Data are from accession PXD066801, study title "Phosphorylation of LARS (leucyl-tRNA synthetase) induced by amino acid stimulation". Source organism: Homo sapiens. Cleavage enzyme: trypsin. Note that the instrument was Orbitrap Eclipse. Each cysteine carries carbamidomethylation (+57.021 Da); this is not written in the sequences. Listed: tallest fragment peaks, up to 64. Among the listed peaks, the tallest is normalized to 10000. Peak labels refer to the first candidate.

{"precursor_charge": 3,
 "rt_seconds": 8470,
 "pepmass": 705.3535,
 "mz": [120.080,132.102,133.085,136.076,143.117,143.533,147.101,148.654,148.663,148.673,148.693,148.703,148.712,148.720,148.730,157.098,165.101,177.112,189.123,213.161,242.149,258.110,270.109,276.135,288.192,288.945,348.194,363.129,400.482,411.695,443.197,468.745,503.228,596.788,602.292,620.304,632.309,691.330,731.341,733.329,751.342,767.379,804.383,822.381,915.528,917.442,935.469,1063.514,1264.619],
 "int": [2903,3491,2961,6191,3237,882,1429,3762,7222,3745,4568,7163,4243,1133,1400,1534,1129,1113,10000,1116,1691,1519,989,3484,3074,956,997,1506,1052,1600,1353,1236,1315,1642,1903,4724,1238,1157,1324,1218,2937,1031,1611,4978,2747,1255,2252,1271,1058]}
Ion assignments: y1 132.10, y2 189.12, y3 288.19, b2 276.14, b6 620.30, b7 751.34, b8 822.38, b9 935.47, b5-H2O 503.23, b6-H2O 602.29, b7-H2O 733.33, int. VG 157.10, int. LV 213.16, int. LQ 242.15, int. QE 258.11, int. AYL 348.19, imm(F) 120.08, imm(Y) 136.08
Best hit: FQSSAVMALQEASEAYLVGL (90%)
Modified residues: none; Calculated mass: 2113.0402 Da; Mass error: -0.7 ppm; Matched intensity: 45%; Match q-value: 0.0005; Neutral mass: 2113.039 Da; Order not fixed by the main ion series: F1-Q2, S3-V6, Q10-L17